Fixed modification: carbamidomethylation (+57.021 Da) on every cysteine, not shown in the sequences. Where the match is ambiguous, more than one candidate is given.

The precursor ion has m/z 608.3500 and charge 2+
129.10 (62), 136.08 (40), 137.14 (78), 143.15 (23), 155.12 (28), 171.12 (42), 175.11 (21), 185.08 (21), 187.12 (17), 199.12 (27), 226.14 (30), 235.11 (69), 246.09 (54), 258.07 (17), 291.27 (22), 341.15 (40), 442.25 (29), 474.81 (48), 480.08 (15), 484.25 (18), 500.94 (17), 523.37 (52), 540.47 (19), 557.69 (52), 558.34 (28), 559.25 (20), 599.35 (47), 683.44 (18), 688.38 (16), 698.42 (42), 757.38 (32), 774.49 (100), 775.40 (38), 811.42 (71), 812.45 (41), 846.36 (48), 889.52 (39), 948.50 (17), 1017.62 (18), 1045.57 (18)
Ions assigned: y1 155.12; y2 291.27; y7 774.49; y8 889.52; y9 1017.62; y10++ 557.69; b2 199.12; b4 442.25; y1-H2O 137.14; a2 171.12; precursor-H2O++ 599.35; y7 isotope 775.40
Candidate peptides:
1. TPQDPSSVLK(+8)K(+8) | 0.99
Modifications: a heavy SILAC label on K10 and a heavy SILAC label on K11
Elemental formula: C40[13C]12H90N10[15N]4O18
Explained intensity: 36%
Bonds covered: 6 of 10
Taxon: Homo sapiens
Measured neutral mass: 1214.685 Da
Residues the ladder does not order: P5-L9

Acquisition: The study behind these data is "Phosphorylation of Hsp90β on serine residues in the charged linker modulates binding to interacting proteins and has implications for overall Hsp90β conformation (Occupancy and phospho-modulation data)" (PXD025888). Species of origin: Homo sapiens. Instrument used: Orbitrap Fusion. Expect fragment mass errors of up to 0.5 m/z.